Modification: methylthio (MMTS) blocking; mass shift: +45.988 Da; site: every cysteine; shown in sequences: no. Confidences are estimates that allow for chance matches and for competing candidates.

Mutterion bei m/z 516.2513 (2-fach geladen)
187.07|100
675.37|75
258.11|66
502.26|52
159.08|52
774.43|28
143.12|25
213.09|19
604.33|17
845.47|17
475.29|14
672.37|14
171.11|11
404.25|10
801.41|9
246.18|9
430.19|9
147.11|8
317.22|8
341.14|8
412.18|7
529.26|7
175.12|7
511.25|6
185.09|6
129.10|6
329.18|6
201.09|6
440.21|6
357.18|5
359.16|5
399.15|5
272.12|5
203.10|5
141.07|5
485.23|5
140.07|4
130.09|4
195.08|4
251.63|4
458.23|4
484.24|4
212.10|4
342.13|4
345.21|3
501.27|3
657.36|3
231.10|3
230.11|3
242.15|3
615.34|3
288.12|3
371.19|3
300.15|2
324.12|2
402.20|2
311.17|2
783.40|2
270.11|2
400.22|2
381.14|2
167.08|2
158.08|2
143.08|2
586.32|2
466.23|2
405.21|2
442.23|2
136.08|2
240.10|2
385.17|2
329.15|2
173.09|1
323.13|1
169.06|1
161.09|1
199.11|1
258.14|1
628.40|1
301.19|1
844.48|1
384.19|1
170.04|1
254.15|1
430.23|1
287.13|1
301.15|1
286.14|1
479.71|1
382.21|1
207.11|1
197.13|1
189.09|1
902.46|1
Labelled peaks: 175.12 -> y1 +R, 405.21 -> y3 +TE, 502.26 -> y4 +P, 251.63 -> y4 2+, 615.34 -> y5 +I, 672.37 -> y6 +G, 801.41 -> y7 +E, 902.46 -> y8 +T, 231.10 -> b2 +ET, 287.13 -> y2-NH3, 485.23 -> y4-NH3, 783.40 -> y7-H2O, 213.09 -> b2-H2O, 342.13 -> b3-H2O, 399.15 -> b4-H2O, 203.10 -> a2
ID: ETEGIPTER
ID confidence: almost certain
Modifications: none
Calculated monoisotopic mass: 1030.4931 Da
Precursor error: -4.9 ppm
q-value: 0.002
Stretches of unproven order: T7-E8
Likely interfering peptide: DAAVAEASAVK/2 at m/z 516.27, with 147.11 -> y1, 187.07 -> b2, 246.18 -> y2, 258.11 -> b3, 317.22 -> y3, 357.18 -> b4, 404.25 -> y4, 475.29 -> y5, 604.33 -> y6, 675.37 -> y7, 774.43 -> y8, 845.47 -> y9

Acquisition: Source species: Marchantia polymorpha. The proteins underwent trypsin digestion. Fragmentation by HCD; spectra measured on Orbitrap Exploris 480.